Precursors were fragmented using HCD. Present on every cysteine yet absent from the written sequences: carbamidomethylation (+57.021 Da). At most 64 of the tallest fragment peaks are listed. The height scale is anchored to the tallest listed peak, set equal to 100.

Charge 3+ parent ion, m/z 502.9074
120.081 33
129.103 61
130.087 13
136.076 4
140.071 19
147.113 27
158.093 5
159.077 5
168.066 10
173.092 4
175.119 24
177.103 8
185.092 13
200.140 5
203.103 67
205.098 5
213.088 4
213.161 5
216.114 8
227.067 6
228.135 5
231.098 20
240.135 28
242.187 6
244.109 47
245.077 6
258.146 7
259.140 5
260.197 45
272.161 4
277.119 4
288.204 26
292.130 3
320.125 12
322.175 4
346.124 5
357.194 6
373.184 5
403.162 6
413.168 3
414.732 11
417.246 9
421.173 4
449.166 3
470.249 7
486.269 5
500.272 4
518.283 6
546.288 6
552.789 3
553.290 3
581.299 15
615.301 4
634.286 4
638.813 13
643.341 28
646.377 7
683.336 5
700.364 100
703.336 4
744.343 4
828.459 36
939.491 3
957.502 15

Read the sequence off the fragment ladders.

The precursor sits at m/z 502.9074 with charge 3+, so the neutral mass is 1505.700 Da.

y ladder from the C-terminus, baseline water + proton = 19.018:
y1 175.119: +156.101 = R
y2 288.204: +113.085 = L/I
y3 417.246: +129.042 = E
y4 546.288: +129.042 = E
y5 643.341: +97.053 = P
y6 700.364: +57.023 = G
y7 828.459: +128.095 = K
y8 957.502: +129.043 = E
Final y -> MH+: 549.21 = a gap, left open

From the N-terminus, the b series, with one proton (1.007) as its origin:
b2 231.098: +230.091 = possibly E + T, or M + V
b3 346.124: +115.026 = D

b 346.124 plus y 957.502 differs from the neutral mass plus two protons by 204.09 = possibly F + G

Sequence with mass gaps: <230.091>D<204.09>EKGPEELR. Each L may be isoleucine.

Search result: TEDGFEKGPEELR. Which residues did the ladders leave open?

The gap of 230.091 is TE, calculated 230.090.
The gap of 204.09 is GF, calculated 204.090.
The peptide's calculated mass is 1505.700 Da.

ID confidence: 0.99
Marked peaks: Imm-F = 120.08, y1-NH3 = 158.09, y1 = 175.12, int(GF-CO) = 177.10, a2 = 203.10, int(GF) = 205.10, b2-H2O = 213.09, int(ED-H2O) = 227.07, b2 = 231.10, int(EK-H2O) = 240.14, int(ED) = 245.08, int(EK) = 258.15, int(FE) = 277.12, y2 = 288.20, int(DGF) = 320.13, y5++ = 322.18, b3 = 346.12, int(GPEE) = 413.17, y7++ = 414.73, y3 = 417.25, int(EDGF) = 449.17, y8-H2O++ = 470.25, y4 = 546.29, y9++ = 552.79, y9++ iso1 = 553.29, y10++ = 581.30, y11++ = 638.81, y5 = 643.34, y6-NH3 = 683.34, y6 = 700.36, y12++ = 703.34, y7 = 828.46, y8-H2O = 939.49, y8 = 957.50